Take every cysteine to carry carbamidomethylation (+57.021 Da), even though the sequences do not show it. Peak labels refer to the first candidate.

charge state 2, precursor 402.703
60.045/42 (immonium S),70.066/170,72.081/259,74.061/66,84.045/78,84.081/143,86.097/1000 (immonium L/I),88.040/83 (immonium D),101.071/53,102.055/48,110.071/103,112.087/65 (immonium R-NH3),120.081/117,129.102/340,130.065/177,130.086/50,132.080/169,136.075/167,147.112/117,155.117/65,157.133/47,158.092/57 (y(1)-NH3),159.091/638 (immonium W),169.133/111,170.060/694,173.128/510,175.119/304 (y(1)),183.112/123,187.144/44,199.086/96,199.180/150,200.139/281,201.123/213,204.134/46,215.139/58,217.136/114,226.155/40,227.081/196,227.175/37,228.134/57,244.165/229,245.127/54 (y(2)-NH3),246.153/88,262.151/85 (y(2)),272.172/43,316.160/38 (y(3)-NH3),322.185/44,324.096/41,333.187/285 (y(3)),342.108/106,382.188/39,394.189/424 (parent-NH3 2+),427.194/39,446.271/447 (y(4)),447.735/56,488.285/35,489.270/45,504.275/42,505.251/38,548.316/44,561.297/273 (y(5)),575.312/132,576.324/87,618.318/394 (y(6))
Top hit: WGDIASR, firm, 99%
Formula: C35H53N11O11 | Calculated mass: 803.3926 Da | Protein: 4Fe-4S ferredoxin-type domain-containing protein (100123160, A0A7M7QZH8) | Protein's organism: Nasonia vitripennis

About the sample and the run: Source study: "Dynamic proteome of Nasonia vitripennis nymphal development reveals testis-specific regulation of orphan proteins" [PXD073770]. Organism: Nasonia vitripennis. The protease here was trypsin. The spectra were recorded on Q Exactive HF.